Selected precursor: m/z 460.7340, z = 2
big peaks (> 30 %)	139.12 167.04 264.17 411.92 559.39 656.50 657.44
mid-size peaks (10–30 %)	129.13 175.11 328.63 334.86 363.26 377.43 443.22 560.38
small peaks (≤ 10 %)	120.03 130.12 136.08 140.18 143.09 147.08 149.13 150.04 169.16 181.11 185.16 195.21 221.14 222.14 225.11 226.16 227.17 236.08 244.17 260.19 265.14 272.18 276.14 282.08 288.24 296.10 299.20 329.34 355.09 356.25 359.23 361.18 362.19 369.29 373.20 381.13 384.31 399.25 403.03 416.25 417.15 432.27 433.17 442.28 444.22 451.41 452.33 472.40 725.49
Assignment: S[+79.9663]PPSLALR (99%)
PTMs: phosphorylation on S1; Formula: C37H66N11O14P; Calculated monoisotopic mass: 919.4528 Da; Error: +0.7 ppm; Protein match: Rho guanine nucleotide exchange factor 11 (ARHGEF11, O15085); Location: 1413-1420; Organism: Homo sapiens; Measured neutral mass: 919.453 Da; Order not fixed by the main ion series: none
Fragment annotation: 175.11 = y1; 288.24 = y2; 359.23 = y3; 472.40 = y4; 559.39 = y5; 656.50 = y6; 328.63 = y6++; 377.43 = y7++; 265.14 = b2; 362.19 = b3; 167.04 = b2-H3PO4; 264.17 = b3-H3PO4; 411.92 = precursor-H3PO4++; 560.38 = y5 isotope; 657.44 = y6 isotope

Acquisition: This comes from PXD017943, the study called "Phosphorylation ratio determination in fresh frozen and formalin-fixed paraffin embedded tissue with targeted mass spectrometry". The biological material was derived from Homo sapiens. Sample details: material: fresh frozen brain tissue; clinical group: normal brain. Instrument: Orbitrap Fusion Lumos. Expect fragment mass errors of up to 0.5 m/z.